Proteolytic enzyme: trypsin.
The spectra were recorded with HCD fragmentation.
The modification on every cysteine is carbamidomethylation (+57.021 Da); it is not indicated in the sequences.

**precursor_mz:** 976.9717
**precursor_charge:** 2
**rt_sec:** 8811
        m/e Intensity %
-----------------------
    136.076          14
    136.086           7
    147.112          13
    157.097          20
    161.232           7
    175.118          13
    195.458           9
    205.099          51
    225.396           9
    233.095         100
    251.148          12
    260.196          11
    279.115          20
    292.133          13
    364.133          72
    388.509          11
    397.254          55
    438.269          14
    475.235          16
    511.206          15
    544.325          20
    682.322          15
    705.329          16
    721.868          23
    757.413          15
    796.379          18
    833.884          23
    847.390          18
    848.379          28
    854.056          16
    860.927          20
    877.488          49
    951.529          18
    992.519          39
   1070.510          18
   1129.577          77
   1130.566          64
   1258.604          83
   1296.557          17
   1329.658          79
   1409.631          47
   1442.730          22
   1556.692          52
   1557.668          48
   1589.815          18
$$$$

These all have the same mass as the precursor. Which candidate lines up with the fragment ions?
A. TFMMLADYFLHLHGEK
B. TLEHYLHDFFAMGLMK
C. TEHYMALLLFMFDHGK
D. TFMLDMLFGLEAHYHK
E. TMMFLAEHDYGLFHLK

TMMFLAEHDYGLFHLK, option E.

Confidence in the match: 99%
Peak labels: 147.11: y1; 260.20: y2; 397.25: y3; 544.33: y4; 877.49: y7; 992.52: y8; 1129.58: y9; 1258.60: y10; 1329.66: y11; 1442.73: y12; 721.87: y12²⁺; 1589.82: y13; 860.93: y14²⁺; 233.10: b2; 364.13: b3; 511.21: b4; 1296.56: b11; 1409.63: b12; 705.33: b12²⁺; 1556.69: b13; 847.39: b14²⁺; 205.10: a2; 251.15: internal HL; 279.12: internal MF; 136.08: Y immonium